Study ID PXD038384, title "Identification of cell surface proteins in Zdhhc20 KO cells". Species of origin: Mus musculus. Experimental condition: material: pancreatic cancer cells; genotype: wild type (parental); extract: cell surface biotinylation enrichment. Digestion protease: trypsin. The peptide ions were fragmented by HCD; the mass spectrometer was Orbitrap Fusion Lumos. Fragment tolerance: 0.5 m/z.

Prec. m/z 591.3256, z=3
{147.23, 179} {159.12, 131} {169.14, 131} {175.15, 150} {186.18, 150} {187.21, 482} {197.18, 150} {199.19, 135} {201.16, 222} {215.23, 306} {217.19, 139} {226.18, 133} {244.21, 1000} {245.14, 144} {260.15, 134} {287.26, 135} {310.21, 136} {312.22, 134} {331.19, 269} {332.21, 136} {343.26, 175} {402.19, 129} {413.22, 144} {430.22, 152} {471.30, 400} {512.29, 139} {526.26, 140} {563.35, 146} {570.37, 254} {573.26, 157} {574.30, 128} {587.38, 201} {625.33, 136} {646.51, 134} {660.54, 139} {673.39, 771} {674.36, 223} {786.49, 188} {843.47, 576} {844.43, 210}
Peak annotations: 147.23 is y1; 244.21 is y2; 343.26 is y3; 471.30 is y5; 570.37 is y6; 673.39 is y7; 786.49 is y8; 843.47 is y9; 215.23 is b2; 226.18 is y2-H2O; 197.18 is b2-H2O; 310.21 is b3-H2O; 526.26 is b5-H2O; 625.33 is b6-H2O; 187.21 is a2; 674.36 is y7 13C; 844.43 is y9 13C
Peptide call: LTLSEVTGQGLCVGAVPK (near certain)
Mods: none
Elemental formula: C77H134N20O25S
Calculated mass: 1770.9550 Da
Intensity explained: 61%
Bond coverage: 9 of 17
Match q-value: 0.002
Stretches of unproven order: L1-T2, L3-Q9, G14-A15